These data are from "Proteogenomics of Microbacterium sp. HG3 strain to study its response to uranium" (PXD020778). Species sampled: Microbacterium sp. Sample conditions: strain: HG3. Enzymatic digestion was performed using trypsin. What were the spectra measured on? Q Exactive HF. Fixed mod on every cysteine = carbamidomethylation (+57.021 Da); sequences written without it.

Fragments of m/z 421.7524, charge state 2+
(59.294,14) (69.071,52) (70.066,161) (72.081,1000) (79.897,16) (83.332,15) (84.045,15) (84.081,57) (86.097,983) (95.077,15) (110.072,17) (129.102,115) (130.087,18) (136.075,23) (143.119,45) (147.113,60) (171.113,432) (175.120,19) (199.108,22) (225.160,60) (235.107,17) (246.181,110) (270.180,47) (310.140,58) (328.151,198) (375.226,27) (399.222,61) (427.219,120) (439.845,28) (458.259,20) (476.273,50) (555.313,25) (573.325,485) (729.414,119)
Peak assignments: 70.07 is imm(P); 72.08 is imm(V); 84.05 is imm(E-H2O); 84.08 is imm(K-NH3); 86.10 is imm(L/I); 129.10 is y1-H2O+; 130.09 is y1-NH3+; 143.12 is a2+; 147.11 is y1+; 171.11 is b2+; 199.11 is int(PT); 246.18 is y2+; 270.18 is b3+; 310.14 is int(PTE-H2O); 328.15 is int(PTE); 375.23 is y3+; 427.22 is int(VPTE); 458.26 is y4-H2O+; 476.27 is y4+; 555.31 is y5-H2O+; 573.33 is y5+; 729.41 is y7+
Possible identities:
1. IGVPTEVK | 99%
PTMs: none
Molecular formula: C38H67N9O12
Share of listed intensity explained: 93%
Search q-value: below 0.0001
Precursor neutral mass: 841.490 Da